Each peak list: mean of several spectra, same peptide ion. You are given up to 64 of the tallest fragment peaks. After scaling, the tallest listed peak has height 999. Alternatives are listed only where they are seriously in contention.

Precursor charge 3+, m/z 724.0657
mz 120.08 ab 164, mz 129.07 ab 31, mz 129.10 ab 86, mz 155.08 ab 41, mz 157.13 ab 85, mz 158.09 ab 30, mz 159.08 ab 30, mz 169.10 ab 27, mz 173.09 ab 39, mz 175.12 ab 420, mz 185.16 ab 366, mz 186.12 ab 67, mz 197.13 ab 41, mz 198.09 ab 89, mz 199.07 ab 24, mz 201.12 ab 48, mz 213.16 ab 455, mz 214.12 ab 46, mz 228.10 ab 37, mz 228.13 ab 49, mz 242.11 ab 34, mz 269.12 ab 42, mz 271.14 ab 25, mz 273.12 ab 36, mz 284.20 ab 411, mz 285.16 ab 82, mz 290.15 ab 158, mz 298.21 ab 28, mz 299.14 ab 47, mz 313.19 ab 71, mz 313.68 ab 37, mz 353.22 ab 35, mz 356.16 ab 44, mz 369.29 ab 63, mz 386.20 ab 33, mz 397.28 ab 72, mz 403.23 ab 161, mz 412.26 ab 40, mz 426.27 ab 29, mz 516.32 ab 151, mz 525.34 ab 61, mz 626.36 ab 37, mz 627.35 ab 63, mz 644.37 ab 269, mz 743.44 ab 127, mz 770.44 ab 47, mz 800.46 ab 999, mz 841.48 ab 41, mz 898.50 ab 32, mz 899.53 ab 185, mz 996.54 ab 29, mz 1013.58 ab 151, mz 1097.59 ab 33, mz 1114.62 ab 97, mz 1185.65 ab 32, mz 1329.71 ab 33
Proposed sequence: VLALQSSAAGSATNVGVQILDR (high, 99%)
Molecular formula: C92H160N28O32
Calculated mass: 2169.1753 Da
Bond coverage: 18 of 21
Protein: Type-1 fimbrial protein, A chain (fimA, P04128)
Order not shown by the fragments: V1-L2, S6-A8
Fragment matches: 129.07 [internal AG] | 155.08 [internal AT-H2O] | 158.09 [y1-NH3] | 159.08 [internal SA] | 173.09 [internal AT] | 175.12 [y1] | 185.16 [a2] | 186.12 [internal NV-CO] | 213.16 [b2] | 214.12 [internal NV] | 228.13 [internal VQ] | 271.14 [internal NVG] | 273.12 [y2-NH3] | 284.20 [b3] | 285.16 [internal GVQ] | 290.15 [y2] | 298.21 [internal LAL] | 313.19 [internal ALQ] | 313.68 [y5-H2O++] | 369.29 [a4] | 386.20 [y3-NH3] | 397.28 [b4] | 403.23 [y3] | 426.27 [internal LALQ] | 516.32 [y4] | 525.34 [b5] | 626.36 [y5-H2O] | 627.35 [y5-NH3] | 644.37 [y5] | 743.44 [y6] | 770.44 [b8] | 800.46 [y7] | 841.48 [b9] | 898.50 [b10] | 899.53 [y8] | 996.54 [y9-NH3] | 1013.58 [y9] | 1097.59 [y10-NH3] | 1114.62 [y10] | 1185.65 [y11] | 1329.71 [y13]

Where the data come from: The sample analysed here came from Escherichia coli. The method of fragmentation was HCD.